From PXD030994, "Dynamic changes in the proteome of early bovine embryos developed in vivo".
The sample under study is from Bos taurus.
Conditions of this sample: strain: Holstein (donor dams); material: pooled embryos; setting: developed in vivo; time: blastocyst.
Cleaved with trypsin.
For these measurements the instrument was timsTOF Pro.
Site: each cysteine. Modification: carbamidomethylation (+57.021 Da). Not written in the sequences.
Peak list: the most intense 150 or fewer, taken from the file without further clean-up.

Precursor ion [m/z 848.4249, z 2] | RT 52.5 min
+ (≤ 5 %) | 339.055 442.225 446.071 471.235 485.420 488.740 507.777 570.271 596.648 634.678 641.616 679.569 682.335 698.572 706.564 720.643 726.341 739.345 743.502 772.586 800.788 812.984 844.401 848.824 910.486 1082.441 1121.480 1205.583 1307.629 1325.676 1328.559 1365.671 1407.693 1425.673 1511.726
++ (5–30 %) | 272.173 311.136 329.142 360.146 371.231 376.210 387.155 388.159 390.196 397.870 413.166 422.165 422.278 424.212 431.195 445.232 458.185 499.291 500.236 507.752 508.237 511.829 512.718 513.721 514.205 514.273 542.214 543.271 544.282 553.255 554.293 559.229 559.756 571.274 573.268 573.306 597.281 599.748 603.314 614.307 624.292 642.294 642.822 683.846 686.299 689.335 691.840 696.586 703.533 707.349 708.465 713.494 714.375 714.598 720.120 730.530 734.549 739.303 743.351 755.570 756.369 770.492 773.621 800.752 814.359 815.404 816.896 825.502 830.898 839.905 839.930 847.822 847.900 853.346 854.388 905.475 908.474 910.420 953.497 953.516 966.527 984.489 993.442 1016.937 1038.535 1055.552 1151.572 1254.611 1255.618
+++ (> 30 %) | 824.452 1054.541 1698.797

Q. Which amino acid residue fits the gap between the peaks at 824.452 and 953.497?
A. Gap of 129.045 observed, consistent with residue mass 129.043 for glutamate (E).

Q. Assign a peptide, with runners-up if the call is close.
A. ALEGAEATEPDLQVPR
ID confidence: secure, 99%
Alternatives: n/a

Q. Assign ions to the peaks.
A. 824.452 = y7, 1054.541 = y9, 743.351 = b8, 571.274 = b6, 854.388 = b9-H2O, 329.142 = internal GAEA, 953.497 = y8, 642.294 = b7, 424.212 = b5-H2O, 371.231 = y3, 691.840 = y13²⁺, 1255.618 = y11 isotope, 1254.611 = y11, 756.369 = y14²⁺, 499.291 = y4, 543.271 = a6, 553.255 = b6-H2O, 272.173 = y2, 554.293 = y10-H2O²⁺, 614.307 = a7, 1055.552 = y9 isotope, 839.930 = precursor-NH3²⁺, 624.292 = b7-H2O, 1307.629 = b13-H2O, 1511.726 = y14, 442.225 = b5, 1325.676 = y12, 1365.671 = y13-NH3

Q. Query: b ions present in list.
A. b5, b6, b7 and b8.